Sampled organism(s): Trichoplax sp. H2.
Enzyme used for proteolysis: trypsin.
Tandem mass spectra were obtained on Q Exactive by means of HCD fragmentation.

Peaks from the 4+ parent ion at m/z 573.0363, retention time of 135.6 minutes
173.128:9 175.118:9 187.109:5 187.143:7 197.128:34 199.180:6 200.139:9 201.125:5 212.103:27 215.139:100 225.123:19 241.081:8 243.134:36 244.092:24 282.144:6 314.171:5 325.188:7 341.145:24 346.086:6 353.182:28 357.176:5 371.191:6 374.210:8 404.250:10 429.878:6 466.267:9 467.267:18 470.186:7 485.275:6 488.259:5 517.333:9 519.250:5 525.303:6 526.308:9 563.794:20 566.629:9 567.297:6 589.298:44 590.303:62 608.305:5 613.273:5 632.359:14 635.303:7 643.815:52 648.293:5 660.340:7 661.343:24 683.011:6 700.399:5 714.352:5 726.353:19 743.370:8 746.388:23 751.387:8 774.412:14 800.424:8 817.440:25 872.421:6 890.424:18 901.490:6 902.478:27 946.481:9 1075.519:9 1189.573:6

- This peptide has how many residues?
  19 residues long.

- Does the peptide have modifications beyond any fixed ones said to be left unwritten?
  Nope.

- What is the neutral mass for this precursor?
  Computed: 2288.116 Da. Method: (m/z − 1.00728) × 4.

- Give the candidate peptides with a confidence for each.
  IEEFKDQLPNEEANDLKEK (99%)

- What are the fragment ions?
  a2 at 215.139; y11 2+ at 643.815; b2 at 243.134; y7 at 817.440; internal PNE at 341.145; b2-H2O at 225.123; b7 at 890.424; y5 at 632.359; y3 at 404.250; y8 at 946.481; y9 at 1075.519; y4 at 517.333; y7-NH3 at 800.424; internal PNEE at 470.186; y11-NH3 2+ at 635.303; internal LPN at 325.188; internal KDQL at 485.275; y17 3+ at 683.011; y10 at 1189.573; b7-H2O at 872.421; b4 at 519.250; internal DQL at 357.176

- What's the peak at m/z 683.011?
  Identity of m/z 683.011: y17 3+ - the last 17 residues (EFKDQLPNEEANDLKEK), charge 3+.

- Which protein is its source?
  Uncharacterized protein (TRIADDRAFT_64372, B3SBY2, Trichoplax adhaerens), residues 524 to 542.

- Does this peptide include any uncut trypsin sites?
  Cleavage was missed after K5 and K17, for a total of 2.